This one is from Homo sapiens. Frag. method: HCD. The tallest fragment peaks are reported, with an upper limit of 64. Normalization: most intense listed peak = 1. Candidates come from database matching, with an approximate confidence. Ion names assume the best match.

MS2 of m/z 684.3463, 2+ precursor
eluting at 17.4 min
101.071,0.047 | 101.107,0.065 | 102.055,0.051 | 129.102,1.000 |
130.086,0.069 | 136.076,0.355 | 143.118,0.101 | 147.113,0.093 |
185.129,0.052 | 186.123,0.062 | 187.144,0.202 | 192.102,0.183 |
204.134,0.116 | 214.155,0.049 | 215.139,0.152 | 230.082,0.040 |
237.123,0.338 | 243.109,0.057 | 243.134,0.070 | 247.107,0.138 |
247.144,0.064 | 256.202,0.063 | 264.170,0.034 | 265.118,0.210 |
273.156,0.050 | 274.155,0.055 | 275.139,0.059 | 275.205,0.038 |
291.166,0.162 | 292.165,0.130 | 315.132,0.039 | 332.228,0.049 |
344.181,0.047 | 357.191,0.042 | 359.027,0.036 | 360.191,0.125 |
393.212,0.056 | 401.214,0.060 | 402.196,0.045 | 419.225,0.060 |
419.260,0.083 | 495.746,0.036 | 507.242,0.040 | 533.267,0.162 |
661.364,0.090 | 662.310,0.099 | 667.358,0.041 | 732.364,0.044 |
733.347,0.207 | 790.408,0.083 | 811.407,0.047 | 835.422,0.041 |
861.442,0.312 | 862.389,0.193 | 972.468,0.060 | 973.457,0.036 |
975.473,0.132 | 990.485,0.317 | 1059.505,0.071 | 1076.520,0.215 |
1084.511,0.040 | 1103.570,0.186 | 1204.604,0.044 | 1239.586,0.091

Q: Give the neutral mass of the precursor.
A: Taking the proton mass 1.00728 off the m/z and then multiplying by 2 gives 1366.678 Da.

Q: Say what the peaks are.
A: 147.113 -> y1, 204.134 -> y2, 291.166 -> y3, 419.225 -> y4, 533.267 -> y5, 662.310 -> y6, 733.347 -> y7, 862.389 -> y8, 975.473 -> y9, 1076.520 -> y10, 1239.586 -> y11, 292.165 -> b2, 393.212 -> b3, 835.422 -> b7, 129.102 -> y1-H2O, 130.086 -> y1-NH3, 186.123 -> y2-H2O, 273.156 -> y3-H2O, 401.214 -> y4-H2O, 402.196 -> y4-NH3, 274.155 -> b2-H2O, 275.139 -> b2-NH3, 1059.505 -> b9-H2O, 101.107 -> a1, 264.170 -> a2, 315.132 -> AEN internal, 344.181 -> TIE internal, 507.242 -> YTIE internal, 101.071 -> immonium Q, 102.055 -> immonium E, 136.076 -> immonium Y

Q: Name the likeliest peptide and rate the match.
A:
1. KYTIEAENQSGK, 0.99

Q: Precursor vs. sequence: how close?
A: +3.8 ppm, based on a calculated m/z of 684.3437.

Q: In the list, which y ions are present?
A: y1, y2, y3, y4, y5, y6, y7, y8, y9, y10 and y11.

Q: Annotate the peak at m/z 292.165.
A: The annotation at m/z 292.165 is b2, which stands for the first 2 residues (KY), charge 1+.